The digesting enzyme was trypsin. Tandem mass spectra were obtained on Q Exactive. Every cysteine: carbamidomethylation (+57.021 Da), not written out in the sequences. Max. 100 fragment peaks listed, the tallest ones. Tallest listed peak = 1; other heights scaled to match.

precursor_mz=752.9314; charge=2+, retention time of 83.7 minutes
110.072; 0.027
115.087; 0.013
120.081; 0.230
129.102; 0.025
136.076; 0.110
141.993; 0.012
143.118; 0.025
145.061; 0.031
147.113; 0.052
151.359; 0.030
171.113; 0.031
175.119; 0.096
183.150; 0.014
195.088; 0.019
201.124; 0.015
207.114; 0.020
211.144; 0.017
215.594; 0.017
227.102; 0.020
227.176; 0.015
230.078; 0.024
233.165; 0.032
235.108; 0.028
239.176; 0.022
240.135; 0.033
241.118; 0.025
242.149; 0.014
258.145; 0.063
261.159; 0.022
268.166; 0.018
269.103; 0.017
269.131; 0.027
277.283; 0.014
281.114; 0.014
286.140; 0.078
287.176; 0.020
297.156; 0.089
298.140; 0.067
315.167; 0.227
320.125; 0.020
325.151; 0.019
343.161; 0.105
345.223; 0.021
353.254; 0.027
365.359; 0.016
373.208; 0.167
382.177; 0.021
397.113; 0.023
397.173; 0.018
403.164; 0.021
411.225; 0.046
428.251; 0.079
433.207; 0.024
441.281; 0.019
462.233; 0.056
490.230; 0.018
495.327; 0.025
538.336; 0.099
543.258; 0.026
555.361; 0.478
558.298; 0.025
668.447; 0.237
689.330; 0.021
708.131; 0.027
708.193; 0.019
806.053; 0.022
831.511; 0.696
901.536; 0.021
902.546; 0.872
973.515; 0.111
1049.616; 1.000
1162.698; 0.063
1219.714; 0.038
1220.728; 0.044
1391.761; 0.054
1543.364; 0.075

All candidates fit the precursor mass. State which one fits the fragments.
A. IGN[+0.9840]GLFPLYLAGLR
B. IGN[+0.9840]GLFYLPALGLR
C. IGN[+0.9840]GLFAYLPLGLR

C, that is, IGN[+0.9840]GLFAYLPLGLR.

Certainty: 99%
Explained peaks:
- 175.119: y1+
- 345.223: y3+
- 555.361: y5+
- 668.447: y6+
- 831.511: y7+
- 902.546: y8+
- 1049.616: y9+
- 1162.698: y10+
- 1219.714: y11+
- 1391.761: y13+
- 171.113: b2+
- 286.140: b3+
- 343.161: b4+
- 441.281: y4-NH3+
- 538.336: y5-NH3+
- 325.151: b4-H2O+
- 143.118: a2+
- 258.145: a3+
- 315.167: a4+
- 183.150: internal LP-CO
- 207.114: internal AY-CO
- 211.144: internal LP
- 230.078: internal GN[+0.9840]G
- 233.165: internal LF-CO
- 235.108: internal AY
- 261.159: internal LF
- 268.166: internal PLG
- 382.177: internal FAY
- 433.207: internal N[+0.9840]GLF
- 120.081: immonium F
- 136.076: immonium Y
- 1220.728: y11+ iso1